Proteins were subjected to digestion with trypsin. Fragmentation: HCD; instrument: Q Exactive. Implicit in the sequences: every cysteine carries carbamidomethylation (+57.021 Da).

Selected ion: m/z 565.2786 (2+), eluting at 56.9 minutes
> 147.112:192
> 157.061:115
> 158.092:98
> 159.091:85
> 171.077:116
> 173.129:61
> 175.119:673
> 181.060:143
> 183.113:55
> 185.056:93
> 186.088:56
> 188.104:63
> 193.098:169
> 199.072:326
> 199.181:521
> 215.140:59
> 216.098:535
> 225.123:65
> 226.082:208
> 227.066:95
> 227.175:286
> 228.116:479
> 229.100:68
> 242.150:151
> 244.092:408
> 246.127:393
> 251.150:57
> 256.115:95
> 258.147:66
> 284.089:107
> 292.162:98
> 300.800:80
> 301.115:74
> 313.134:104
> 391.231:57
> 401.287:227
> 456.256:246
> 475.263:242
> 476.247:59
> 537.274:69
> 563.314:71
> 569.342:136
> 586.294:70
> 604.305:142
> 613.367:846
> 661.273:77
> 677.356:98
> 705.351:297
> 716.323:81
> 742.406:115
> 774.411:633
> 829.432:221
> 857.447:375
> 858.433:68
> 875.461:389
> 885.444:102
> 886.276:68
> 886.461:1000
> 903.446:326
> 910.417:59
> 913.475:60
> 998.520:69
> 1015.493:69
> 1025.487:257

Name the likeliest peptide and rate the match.
NEGSEPDLIR (prob. 99%)

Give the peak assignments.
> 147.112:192 [unassigned]
> 157.061:115 [unassigned]
> 158.092:98 [y1-NH3]
> 159.091:85 [unassigned]
> 171.077:116 [unassigned]
> 173.129:61 [unassigned]
> 175.119:673 [y1]
> 181.060:143 [unassigned]
> 183.113:55 [unassigned]
> 185.056:93 [unassigned]
> 186.088:56 [unassigned]
> 188.104:63 [unassigned]
> 193.098:169 [unassigned]
> 199.072:326 [unassigned]
> 199.181:521 [unassigned]
> 215.140:59 [unassigned]
> 216.098:535 [a2]
> 225.123:65 [unassigned]
> 226.082:208 [b2-H2O]
> 227.066:95 [b2-NH3]
> 227.175:286 [unassigned]
> 228.116:479 [unassigned]
> 229.100:68 [unassigned]
> 242.150:151 [unassigned]
> 244.092:408 [b2]
> 246.127:393 [unassigned]
> 251.150:57 [unassigned]
> 256.115:95 [unassigned]
> 258.147:66 [unassigned]
> 284.089:107 [b3-NH3]
> 292.162:98 [unassigned]
> 300.800:80 [unassigned]
> 301.115:74 [b3]
> 313.134:104 [unassigned]
> 391.231:57 [unassigned]
> 401.287:227 [y3]
> 456.256:246 [unassigned]
> 475.263:242 [unassigned]
> 476.247:59 [unassigned]
> 537.274:69 [unassigned]
> 563.314:71 [unassigned]
> 569.342:136 [unassigned]
> 586.294:70 [unassigned]
> 604.305:142 [unassigned]
> 613.367:846 [y5]
> 661.273:77 [unassigned]
> 677.356:98 [unassigned]
> 705.351:297 [unassigned]
> 716.323:81 [unassigned]
> 742.406:115 [y6]
> 774.411:633 [unassigned]
> 829.432:221 [y7]
> 857.447:375 [unassigned]
> 858.433:68 [unassigned]
> 875.461:389 [unassigned]
> 885.444:102 [unassigned]
> 886.276:68 [unassigned]
> 886.461:1000 [y8]
> 903.446:326 [unassigned]
> 910.417:59 [unassigned]
> 913.475:60 [unassigned]
> 998.520:69 [unassigned]
> 1015.493:69 [y9]
> 1025.487:257 [unassigned]

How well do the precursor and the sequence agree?
Theoretical m/z = 565.2778, thus error = +1.4 ppm.